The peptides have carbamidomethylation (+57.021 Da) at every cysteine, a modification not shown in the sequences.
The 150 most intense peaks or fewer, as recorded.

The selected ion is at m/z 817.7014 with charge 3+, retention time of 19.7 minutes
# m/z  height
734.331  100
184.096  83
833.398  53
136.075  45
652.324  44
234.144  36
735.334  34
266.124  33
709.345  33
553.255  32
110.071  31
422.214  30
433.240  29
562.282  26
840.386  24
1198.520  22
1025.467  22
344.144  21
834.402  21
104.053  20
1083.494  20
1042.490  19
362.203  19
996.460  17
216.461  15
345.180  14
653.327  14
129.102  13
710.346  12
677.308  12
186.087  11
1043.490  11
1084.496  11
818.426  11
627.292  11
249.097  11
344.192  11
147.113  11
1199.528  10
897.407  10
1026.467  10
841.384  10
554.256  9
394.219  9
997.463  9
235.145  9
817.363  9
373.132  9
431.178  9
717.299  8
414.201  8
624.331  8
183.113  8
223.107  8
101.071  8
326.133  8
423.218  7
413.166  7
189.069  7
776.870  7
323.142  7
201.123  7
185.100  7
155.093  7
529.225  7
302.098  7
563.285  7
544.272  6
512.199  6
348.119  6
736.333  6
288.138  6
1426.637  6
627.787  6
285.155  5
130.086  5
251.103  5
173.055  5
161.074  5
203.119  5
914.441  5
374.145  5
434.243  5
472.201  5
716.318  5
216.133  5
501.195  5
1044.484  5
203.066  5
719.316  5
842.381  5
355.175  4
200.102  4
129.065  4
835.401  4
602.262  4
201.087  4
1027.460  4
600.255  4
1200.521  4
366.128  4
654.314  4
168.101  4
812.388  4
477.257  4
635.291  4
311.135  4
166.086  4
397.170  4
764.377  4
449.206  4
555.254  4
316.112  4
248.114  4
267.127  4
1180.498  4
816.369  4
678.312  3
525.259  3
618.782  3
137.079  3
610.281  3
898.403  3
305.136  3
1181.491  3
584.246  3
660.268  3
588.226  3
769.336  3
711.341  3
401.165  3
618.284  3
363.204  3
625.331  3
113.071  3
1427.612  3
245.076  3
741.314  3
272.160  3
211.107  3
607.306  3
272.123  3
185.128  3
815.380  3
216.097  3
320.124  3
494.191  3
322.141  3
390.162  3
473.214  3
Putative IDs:
1. HQGVMVGMGQK[Succinyl]DSYVGDEAQSK - 99%
Mods: succinylation on K11 | Molecular formula: C101H159N29O38S2 | Precursor error: -0.8 ppm | Explained intensity: 77% | Backbone bonds with an ion: 20 of 21 | Precursor neutral mass: 2450.082 Da | Residues whose order the peaks leave open: H1-Q2
Assigned peaks: 147.11 y1 +K, 234.14 y2 +S, 362.20 y3 +Q, 433.24 y4 +A, 562.28 y5 +E, 677.31 y6 +D, 734.33 y7 +G, 833.40 y8 +V, 996.46 y9 +Y, 1083.49 y10 +S, 1198.52 y11 +D, 1426.64 y12 +K[Succinyl], 266.12 b2 +HQ, 323.14 b3 +G, 422.21 b4 +V, 553.26 b5 +M, 652.32 b6 +V, 709.35 b7 +G, 355.18 b7++, 840.39 b8 +M, 897.41 b9 +G, 449.21 b9++, 1025.47 b10 +Q, 627.29 b11++ +K[Succinyl], 129.10 y1-H2O, 130.09 y1-NH3, 216.13 y2-H2O, 344.19 y3-H2O, 345.18 y3-NH3, 544.27 y5-H2O, 716.32 y7-H2O, 717.30 y7-NH3, 769.34 y13-NH3++, 248.11 b2-H2O, 249.10 b2-NH3, 305.14 b3-H2O, 635.29 b6-NH3, 618.28 b11-H2O++, 618.78 b11-NH3++, 719.32 b13-H2O++, 394.22 a4, 525.26 a5, 624.33 a6, 812.39 a8, 997.46 a10, 161.07 GM-CO internal, 173.06 GD internal, 186.09 QG internal, 189.07 GM internal, 200.10 AQ internal, 201.09 EA internal, 203.07 DS internal, 216.10 QS internal, 223.11 SY-CO internal, 245.08 DE internal, 251.10 SY internal, 272.12 VGD internal, 285.16 QGV internal, 288.14 GVM internal, 302.10 GDE internal, 316.11 DEA internal, 344.14 K[Succinyl]D internal, 348.12 DSY-H2O internal, 366.13 DSY internal, 373.13 GDEA internal, 401.17 VGDE internal, 413.17 K[Succinyl]DS-H2O internal, 414.20 GQK[Succinyl] internal, 431.18 K[Succinyl]DS internal, 472.20 QK[Succinyl]D internal, 529.23 GQK[Succinyl]D internal, 101.07 immonium Q, 104.05 immonium M, 110.07 immonium H, 136.08 immonium Y, 137.08 immonium Y isotope, 267.13 b2 isotope, 363.20 y3 isotope, 423.22 b4 isotope, 434.24 y4 isotope, 554.26 b5 isotope, 563.29 y5 isotope, 625.33 a6 isotope, 653.33 b6 isotope, 678.31 y6 isotope, 710.35 b7 isotope, 735.33 y7 isotope, 736.33 y7 2nd isotope, 834.40 y8 isotope, 835.40 y8 2nd isotope, 841.38 b8 isotope, 842.38 b8 2nd isotope, 898.40 b9 isotope, 1026.47 b10 isotope, 1084.50 y10 isotope, 1199.53 y11 isotope, 1200.52 y11 2nd isotope

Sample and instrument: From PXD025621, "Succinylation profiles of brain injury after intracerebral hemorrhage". The sample material stems from Mus musculus. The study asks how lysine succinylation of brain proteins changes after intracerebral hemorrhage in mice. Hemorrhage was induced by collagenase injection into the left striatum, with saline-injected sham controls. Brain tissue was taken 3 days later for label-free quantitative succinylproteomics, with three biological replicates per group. Experimental condition: strain: C57BL/6; material: brain tissue; treatment: sham (saline injection); time: 3 days after surgery; extract: succinyllysine-enriched peptides. The digesting enzyme was trypsin. Setup: Q Exactive HF, HCD.